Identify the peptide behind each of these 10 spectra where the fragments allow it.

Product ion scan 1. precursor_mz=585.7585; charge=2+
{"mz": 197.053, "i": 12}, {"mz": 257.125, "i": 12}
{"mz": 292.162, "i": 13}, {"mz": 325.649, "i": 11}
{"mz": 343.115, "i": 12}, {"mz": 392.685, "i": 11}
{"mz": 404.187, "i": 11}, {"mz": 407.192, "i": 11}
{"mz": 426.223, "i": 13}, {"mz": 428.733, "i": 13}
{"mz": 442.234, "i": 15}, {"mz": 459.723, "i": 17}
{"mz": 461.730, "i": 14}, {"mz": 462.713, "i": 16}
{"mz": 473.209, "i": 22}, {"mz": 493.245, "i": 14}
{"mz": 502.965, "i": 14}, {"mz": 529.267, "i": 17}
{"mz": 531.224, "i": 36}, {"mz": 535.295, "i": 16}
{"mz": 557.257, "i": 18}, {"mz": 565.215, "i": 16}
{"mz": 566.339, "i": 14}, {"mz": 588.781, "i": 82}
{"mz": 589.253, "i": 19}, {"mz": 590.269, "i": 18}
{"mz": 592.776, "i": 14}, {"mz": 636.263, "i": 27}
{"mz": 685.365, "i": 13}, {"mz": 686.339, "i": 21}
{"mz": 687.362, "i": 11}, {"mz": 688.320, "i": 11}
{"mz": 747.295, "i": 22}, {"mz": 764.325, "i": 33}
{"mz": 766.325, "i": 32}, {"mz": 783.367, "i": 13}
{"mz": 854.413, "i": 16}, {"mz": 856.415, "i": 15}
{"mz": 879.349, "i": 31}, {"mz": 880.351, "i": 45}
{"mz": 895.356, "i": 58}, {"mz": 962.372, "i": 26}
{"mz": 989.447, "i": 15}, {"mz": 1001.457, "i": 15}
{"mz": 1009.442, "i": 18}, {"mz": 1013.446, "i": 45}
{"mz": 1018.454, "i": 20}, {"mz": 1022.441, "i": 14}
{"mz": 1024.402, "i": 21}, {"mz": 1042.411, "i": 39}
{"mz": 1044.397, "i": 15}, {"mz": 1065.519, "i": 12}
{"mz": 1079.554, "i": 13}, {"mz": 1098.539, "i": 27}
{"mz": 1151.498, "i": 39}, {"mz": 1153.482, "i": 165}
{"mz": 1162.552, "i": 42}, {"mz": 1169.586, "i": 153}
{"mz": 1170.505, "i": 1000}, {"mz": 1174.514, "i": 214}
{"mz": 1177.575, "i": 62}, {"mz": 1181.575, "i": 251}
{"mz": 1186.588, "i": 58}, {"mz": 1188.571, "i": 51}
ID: KYDQAC(cam)EEK (0.90)
Ions assigned:
* 1170.505 = precursor
* 895.356 = b7
* 1042.411 = y8
* 764.325 = y6
* 879.349 = y7
* 636.263 = y5
* 747.295 = y6-NH3
* 1024.402 = b8
* 292.162 = b2
* 407.192 = b3

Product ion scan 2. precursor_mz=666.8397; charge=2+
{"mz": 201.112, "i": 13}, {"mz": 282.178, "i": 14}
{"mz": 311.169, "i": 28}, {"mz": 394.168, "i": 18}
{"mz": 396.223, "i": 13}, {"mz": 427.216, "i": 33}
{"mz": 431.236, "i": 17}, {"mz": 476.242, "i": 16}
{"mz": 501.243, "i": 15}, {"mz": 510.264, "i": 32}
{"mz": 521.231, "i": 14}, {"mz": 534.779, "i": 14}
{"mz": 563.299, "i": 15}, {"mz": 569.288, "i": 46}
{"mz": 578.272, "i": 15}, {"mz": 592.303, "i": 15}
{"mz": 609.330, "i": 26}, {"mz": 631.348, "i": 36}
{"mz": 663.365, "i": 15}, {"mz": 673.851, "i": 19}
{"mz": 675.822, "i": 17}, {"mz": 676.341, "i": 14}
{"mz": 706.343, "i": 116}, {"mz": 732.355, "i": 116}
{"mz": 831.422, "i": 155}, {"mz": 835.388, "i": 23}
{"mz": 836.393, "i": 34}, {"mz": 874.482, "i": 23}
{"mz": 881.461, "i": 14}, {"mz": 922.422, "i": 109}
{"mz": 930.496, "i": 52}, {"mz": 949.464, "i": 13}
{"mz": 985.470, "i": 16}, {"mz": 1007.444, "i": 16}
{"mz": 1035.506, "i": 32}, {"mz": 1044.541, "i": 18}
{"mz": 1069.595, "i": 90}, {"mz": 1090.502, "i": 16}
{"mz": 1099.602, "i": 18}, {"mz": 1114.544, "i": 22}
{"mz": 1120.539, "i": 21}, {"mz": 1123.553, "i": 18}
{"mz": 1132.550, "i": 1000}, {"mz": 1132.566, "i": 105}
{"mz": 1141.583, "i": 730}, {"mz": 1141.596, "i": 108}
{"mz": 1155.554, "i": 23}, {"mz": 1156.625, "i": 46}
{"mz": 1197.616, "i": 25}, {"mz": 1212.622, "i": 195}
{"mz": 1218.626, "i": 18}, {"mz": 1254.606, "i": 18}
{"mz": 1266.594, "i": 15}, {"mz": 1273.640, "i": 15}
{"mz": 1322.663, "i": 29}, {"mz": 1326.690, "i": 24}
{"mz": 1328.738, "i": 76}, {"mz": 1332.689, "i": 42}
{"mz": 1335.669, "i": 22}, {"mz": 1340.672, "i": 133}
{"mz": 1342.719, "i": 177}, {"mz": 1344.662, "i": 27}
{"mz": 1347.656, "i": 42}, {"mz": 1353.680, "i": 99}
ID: SIPLSEPVTM(ox)DK (0.90)
Ions assigned:
* 1132.550 = y10
* 706.343 = y6
* 922.422 = y8
* 427.216 = int PLSE
* 1035.506 = y9
* 609.330 = b6-H2O
* 835.388 = y7
* 1114.544 = y10-H2O

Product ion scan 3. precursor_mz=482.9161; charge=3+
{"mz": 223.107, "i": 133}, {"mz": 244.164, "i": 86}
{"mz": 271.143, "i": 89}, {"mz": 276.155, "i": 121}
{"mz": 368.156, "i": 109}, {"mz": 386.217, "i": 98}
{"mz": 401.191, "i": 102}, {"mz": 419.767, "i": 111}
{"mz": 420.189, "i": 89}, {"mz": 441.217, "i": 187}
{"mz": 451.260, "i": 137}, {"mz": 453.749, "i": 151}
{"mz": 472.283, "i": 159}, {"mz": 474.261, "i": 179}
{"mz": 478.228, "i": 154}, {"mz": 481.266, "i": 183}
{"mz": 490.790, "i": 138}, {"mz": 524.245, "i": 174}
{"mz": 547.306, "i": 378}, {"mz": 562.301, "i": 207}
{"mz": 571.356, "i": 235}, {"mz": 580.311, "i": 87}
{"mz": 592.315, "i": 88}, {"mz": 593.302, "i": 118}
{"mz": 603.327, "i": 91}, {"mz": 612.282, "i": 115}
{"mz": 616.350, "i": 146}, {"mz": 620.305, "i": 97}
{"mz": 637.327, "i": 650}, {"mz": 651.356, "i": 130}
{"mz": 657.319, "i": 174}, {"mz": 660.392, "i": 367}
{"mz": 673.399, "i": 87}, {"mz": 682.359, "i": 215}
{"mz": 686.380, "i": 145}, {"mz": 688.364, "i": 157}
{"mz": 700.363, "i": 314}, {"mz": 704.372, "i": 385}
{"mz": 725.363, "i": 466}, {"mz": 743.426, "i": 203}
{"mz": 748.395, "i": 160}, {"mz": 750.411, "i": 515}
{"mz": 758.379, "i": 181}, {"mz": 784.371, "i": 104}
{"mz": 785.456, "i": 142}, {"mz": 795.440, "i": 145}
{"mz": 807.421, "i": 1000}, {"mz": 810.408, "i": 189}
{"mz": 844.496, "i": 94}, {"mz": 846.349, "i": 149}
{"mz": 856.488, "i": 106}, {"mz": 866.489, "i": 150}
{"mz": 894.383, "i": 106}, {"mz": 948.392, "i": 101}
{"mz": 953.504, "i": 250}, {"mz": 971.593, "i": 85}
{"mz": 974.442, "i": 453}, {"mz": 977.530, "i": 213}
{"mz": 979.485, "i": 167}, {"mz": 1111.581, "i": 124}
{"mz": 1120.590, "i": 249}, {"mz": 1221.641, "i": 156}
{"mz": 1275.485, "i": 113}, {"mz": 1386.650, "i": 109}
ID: TFSSASALQIHER (0.90)
Ions assigned:
* 953.504 = y8
* 682.359 = y5
* 441.217 = y3
* 866.489 = y7
* 795.440 = y6
* 1111.581 = y10

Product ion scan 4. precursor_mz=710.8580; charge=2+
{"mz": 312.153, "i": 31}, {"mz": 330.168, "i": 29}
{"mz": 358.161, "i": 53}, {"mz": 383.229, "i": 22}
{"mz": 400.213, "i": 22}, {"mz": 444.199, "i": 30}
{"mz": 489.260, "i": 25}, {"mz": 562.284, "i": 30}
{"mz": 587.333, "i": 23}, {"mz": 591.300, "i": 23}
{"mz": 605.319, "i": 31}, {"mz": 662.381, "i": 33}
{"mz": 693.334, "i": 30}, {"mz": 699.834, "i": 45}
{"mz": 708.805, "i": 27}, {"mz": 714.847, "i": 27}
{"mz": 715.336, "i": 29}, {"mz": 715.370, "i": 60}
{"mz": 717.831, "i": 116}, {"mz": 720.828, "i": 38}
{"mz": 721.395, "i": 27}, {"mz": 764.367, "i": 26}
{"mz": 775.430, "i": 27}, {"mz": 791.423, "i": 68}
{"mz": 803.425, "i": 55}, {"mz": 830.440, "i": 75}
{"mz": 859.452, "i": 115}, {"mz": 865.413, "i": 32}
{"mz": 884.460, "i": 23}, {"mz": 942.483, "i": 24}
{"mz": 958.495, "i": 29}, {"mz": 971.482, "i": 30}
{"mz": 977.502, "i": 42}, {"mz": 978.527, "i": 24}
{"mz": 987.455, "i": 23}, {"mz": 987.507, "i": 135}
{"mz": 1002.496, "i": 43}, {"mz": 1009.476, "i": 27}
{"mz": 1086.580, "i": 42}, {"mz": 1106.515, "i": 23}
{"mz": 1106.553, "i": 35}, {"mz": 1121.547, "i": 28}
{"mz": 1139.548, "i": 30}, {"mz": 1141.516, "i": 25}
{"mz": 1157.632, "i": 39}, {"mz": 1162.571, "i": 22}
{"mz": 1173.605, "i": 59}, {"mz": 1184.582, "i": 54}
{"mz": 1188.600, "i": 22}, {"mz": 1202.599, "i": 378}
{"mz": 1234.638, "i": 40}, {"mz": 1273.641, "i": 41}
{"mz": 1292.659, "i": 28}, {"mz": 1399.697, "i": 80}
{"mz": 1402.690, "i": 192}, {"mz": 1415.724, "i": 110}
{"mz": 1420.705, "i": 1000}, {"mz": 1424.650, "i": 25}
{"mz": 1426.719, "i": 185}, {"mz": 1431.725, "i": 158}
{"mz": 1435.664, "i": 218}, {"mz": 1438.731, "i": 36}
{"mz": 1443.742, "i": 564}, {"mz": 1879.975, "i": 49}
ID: EGKEWETVLSSR (0.90)
Ions assigned:
* 1420.705 = precursor
* 791.423 = y7
* 977.502 = y8
* 1273.641 = y11-H2O
* 1234.638 = y10
* 1106.553 = y9
* 662.381 = y6

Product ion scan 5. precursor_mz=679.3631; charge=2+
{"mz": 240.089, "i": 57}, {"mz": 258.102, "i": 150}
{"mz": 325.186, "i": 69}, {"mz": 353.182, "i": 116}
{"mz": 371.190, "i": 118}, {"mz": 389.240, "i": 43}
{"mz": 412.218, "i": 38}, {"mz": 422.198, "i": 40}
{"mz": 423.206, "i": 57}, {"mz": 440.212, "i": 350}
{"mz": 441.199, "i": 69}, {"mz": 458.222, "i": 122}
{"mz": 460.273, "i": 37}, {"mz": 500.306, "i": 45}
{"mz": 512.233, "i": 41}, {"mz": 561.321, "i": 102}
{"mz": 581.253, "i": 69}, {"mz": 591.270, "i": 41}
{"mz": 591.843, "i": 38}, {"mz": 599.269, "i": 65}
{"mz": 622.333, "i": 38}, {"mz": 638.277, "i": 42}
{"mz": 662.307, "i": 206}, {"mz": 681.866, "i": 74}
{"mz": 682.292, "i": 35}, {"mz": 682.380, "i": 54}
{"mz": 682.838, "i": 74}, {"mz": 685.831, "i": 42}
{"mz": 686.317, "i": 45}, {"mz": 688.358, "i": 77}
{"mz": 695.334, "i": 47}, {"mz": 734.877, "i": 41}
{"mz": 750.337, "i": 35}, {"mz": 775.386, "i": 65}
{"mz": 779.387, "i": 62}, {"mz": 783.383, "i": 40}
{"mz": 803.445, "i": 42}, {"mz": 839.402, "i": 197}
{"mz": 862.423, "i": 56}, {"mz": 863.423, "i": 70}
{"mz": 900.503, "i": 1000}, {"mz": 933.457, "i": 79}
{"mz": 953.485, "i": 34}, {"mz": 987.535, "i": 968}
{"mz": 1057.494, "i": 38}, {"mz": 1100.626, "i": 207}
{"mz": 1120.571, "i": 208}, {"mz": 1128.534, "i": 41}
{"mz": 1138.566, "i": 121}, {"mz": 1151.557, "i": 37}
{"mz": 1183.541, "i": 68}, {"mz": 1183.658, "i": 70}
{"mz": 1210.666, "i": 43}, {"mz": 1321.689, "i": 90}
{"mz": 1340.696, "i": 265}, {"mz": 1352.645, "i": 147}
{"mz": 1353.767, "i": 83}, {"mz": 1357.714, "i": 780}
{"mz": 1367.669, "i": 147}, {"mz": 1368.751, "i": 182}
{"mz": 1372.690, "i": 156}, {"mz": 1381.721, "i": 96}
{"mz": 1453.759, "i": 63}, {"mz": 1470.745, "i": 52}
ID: EQISPLETALEK (0.99)
Ions assigned:
* 900.503 = y8
* 987.535 = y9
* 1357.714 = precursor
* 440.212 = b4-H2O
* 1100.626 = y10
* 458.222 = b4
* 371.190 = b3
* 353.182 = b3-H2O
* 561.321 = y5
* 441.199 = b4-NH3
* 779.387 = b7-H2O
* 389.240 = y3
* 1210.666 = y11-H2O
* 803.445 = y7
* 460.273 = y4

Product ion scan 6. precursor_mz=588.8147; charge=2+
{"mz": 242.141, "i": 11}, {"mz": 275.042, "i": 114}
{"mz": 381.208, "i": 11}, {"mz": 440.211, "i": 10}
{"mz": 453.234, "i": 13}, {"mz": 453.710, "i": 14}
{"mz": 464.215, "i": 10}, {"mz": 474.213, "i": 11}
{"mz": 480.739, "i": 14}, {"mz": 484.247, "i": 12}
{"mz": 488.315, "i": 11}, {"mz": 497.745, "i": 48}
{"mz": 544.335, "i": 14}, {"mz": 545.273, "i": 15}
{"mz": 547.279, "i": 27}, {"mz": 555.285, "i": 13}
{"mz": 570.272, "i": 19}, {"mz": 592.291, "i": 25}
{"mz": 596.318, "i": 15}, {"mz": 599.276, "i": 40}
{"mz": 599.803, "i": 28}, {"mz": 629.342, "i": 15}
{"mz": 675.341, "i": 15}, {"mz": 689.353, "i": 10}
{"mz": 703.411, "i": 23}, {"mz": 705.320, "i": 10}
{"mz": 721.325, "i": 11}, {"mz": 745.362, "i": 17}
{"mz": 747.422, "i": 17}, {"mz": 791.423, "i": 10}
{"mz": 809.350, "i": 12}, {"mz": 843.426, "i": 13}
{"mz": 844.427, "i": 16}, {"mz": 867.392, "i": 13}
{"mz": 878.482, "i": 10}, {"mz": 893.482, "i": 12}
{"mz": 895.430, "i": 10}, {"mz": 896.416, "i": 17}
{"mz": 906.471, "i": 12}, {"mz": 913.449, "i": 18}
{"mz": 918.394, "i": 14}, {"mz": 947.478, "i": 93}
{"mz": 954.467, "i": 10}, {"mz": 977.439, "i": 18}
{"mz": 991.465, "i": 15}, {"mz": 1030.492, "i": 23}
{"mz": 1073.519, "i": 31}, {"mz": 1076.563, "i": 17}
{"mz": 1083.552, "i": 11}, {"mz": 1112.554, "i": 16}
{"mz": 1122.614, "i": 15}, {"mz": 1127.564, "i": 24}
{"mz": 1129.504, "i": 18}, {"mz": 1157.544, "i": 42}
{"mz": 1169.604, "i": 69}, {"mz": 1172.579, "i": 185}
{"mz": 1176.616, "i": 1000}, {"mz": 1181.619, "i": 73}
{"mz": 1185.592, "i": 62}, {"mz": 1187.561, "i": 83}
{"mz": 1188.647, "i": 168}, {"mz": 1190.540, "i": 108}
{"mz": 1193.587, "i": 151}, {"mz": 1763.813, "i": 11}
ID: TKDESQSLLR (0.90)
Ions assigned:
* 1176.616 = precursor
* 947.478 = y8
* 703.411 = y6
* 474.213 = b4
* 488.315 = y4

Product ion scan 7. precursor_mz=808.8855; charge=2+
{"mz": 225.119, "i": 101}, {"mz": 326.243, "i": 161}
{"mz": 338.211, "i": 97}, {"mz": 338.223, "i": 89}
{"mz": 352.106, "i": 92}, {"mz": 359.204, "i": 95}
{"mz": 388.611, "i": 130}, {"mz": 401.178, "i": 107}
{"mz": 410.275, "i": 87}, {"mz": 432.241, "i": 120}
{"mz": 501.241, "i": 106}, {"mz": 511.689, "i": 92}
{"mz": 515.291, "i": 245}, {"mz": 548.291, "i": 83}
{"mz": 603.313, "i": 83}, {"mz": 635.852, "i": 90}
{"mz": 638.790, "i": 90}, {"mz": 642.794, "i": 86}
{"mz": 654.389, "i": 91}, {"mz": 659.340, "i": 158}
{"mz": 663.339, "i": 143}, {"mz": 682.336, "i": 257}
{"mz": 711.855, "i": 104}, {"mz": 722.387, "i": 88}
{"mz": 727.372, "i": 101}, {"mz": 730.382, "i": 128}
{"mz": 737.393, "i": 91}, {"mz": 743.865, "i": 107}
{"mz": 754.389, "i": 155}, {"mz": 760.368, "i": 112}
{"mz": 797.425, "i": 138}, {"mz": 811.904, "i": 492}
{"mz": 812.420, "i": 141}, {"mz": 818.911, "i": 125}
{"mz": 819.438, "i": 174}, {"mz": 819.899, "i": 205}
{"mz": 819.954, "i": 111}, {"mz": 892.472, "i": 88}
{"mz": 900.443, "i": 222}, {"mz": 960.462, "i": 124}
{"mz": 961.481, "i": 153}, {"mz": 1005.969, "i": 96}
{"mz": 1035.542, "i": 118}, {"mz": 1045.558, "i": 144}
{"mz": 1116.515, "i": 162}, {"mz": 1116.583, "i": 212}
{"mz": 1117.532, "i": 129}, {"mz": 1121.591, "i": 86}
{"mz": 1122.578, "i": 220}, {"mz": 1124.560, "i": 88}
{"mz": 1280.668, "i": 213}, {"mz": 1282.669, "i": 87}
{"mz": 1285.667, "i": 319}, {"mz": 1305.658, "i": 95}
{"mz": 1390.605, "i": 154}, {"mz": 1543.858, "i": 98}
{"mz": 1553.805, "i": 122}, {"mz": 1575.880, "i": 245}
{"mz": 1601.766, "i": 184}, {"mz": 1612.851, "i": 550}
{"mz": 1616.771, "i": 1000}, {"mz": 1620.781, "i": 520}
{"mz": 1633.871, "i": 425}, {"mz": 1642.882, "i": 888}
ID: LLNC(cam)SEFAFTDTAK (0.90)
Ions assigned:
* 682.336 = y6
* 900.443 = y8
* 1116.515 = y10
* 1390.605 = y12
* 501.241 = b4
* 638.790 = y11²⁺

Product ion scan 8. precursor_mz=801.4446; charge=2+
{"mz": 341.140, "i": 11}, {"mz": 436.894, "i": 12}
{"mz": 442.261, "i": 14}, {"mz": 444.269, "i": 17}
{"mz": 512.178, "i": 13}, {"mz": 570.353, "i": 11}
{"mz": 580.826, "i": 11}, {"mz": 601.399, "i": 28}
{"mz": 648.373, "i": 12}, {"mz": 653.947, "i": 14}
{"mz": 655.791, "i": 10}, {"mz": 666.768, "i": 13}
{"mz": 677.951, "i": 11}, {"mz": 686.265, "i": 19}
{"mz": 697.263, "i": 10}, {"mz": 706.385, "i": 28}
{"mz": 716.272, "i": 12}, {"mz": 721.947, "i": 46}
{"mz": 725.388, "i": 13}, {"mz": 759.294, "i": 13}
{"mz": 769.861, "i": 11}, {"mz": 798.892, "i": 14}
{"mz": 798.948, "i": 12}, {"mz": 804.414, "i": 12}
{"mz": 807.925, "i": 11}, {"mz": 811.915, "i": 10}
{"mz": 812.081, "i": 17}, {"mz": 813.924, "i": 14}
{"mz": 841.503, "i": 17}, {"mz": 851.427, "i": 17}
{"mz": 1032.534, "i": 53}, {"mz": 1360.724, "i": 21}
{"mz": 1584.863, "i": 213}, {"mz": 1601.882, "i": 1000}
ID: QLISKPLSSSVSNNK (0.60) / something else (0.40)
Ions assigned:
* 1032.534 = y10
* 1360.724 = y13
* 442.261 = b4
* 570.353 = b5

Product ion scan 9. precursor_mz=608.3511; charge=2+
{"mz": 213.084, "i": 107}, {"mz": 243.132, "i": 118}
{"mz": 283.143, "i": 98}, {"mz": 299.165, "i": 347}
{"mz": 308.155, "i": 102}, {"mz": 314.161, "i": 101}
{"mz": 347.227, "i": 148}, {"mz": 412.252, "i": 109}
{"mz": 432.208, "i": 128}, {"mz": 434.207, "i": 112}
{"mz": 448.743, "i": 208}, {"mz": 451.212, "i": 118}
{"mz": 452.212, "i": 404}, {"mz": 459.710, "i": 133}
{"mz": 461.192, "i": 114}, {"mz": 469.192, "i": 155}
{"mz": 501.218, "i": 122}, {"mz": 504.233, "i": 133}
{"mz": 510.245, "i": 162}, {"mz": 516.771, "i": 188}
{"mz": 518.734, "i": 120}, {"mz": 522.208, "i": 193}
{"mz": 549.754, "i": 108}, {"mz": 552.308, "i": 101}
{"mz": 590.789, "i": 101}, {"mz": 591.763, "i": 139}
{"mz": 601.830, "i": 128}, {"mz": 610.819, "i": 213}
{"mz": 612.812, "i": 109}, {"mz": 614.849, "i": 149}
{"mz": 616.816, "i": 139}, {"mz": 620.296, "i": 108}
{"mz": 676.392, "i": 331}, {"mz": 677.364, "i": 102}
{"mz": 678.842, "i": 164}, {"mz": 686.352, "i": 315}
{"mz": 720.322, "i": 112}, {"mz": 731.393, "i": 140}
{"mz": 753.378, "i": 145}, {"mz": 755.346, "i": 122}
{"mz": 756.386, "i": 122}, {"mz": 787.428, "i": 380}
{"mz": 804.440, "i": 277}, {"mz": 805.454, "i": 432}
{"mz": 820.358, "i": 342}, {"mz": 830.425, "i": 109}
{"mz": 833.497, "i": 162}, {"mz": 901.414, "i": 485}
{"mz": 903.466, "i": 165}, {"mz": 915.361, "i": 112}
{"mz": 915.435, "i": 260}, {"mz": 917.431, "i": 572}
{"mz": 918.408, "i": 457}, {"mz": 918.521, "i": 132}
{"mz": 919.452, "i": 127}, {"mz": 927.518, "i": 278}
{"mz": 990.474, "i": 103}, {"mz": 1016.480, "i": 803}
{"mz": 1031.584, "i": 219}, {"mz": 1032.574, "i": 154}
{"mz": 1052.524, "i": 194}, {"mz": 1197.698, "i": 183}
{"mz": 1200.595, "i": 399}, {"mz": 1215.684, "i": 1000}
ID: IANLQESLLSK (0.90)
Ions assigned:
* 1215.684 = precursor
* 787.428 = y7-NH3
* 676.392 = y6
* 804.440 = y7
* 1031.584 = y9
* 347.227 = y3
* 756.386 = b7
* 412.252 = b4

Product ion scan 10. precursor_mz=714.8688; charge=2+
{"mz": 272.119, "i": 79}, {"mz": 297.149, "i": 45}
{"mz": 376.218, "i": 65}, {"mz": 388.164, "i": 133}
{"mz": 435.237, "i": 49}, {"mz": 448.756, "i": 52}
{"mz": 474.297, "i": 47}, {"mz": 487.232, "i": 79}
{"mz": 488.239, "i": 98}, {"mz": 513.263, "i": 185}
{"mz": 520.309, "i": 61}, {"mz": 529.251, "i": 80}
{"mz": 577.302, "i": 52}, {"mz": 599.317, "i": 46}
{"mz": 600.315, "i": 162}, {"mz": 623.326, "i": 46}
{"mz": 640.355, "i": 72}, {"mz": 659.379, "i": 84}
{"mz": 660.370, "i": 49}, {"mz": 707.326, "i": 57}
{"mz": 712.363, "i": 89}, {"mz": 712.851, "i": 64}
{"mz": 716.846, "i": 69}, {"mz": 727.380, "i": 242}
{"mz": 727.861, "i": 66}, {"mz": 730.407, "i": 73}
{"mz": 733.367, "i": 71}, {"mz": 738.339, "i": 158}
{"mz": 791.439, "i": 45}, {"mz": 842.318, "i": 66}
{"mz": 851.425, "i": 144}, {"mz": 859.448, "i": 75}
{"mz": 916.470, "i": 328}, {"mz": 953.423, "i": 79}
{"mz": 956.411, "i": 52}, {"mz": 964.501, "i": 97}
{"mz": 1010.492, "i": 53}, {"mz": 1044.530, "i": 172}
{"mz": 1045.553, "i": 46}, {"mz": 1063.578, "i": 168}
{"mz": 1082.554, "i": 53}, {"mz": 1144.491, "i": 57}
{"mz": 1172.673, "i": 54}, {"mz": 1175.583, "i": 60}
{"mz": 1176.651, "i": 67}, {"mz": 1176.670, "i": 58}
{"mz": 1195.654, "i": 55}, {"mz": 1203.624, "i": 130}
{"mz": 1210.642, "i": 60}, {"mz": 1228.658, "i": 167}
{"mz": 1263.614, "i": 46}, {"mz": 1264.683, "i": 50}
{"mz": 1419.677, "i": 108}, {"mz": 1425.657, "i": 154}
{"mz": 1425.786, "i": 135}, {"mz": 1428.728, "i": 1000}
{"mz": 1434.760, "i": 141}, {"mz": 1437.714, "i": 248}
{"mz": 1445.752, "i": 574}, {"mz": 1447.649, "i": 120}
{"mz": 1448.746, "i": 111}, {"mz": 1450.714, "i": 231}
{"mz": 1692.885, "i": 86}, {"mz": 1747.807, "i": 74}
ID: AEALQGEAEELLR (0.99)
Ions assigned:
* 1428.728 = precursor
* 916.470 = y8
* 513.263 = b5
* 1044.530 = y9
* 1228.658 = y11
* 659.379 = y5
* 272.119 = b3
* 859.448 = y7
* 730.407 = y6
* 1210.642 = y11-H2O

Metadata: Species: Mus musculus. Cleavage enzyme: trypsin. Acquisition instrument: timsTOF Pro 2. Peaks come from MaxQuant's processed lists, in which most multiply charged fragments are given as 1+.